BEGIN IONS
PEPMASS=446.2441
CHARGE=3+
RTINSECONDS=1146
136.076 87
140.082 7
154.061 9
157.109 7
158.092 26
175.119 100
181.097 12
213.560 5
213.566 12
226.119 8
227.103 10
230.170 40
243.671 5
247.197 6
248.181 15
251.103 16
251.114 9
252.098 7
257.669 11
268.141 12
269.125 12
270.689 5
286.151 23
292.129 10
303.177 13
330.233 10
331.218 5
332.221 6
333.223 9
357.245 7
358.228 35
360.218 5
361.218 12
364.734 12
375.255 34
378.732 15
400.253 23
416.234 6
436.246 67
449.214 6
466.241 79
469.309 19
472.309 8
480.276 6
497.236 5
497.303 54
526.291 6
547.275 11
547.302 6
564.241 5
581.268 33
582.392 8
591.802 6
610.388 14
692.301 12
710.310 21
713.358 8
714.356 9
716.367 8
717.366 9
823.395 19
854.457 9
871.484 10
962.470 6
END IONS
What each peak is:
y1 +R	175.119
y2 +Q	303.177
y3 +Y	466.241
y4 +D	581.268
y5 +E	710.310
y6 +L	823.395
b1 +(tmt)-Q	358.228
b2^2+ +R	257.669
b4^2+ +LE	378.732
b5 +D	871.484
b5^2+	436.246
y1-H2O	157.109
y1-NH3	158.092
y2-NH3	286.151
y3-NH3	449.214
y4-NH3	564.241
y5-H2O	692.301
y7-NH3	962.470
b2-NH3	497.303
b3-NH3	610.388
b5-NH3	854.457
a1	330.233
internal YQ	292.129
imm. Y	136.076
whole tag	230.170
Top hit: (tmt)-QRLEDYQR [0.99]
Modified residues: a TMT 6/10/11-plex tag on the N-terminus
Precursor mass error: +0.5 ppm
Matched intensity: 65%
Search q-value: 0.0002
Taxon: Mus musculus
Order not shown by the fragments: none

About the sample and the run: Species sampled: Mus musculus. Insoluble proteome of hippocampus from 12-month-old wild-type and N40K transgenic mice (splicing-related Alzheimer's disease model) was profiled to find protein changes in insoluble fractions. Samples were TMT-multiplexed and fractionated by basic pH reverse-phase chromatography before LC-MS/MS. Hippocampus extracted with RIPA; insoluble pellet in 8 M urea/2% SDS, in-gel digestion, TMT labeling, basic pH RP-HPLC into 80 fractions, 2.5 h C18 nanoLC gradient, Q Exactive HF data-dependent MS/MS. The protease used was trypsin. Acquisition: HCD on Q Exactive HF.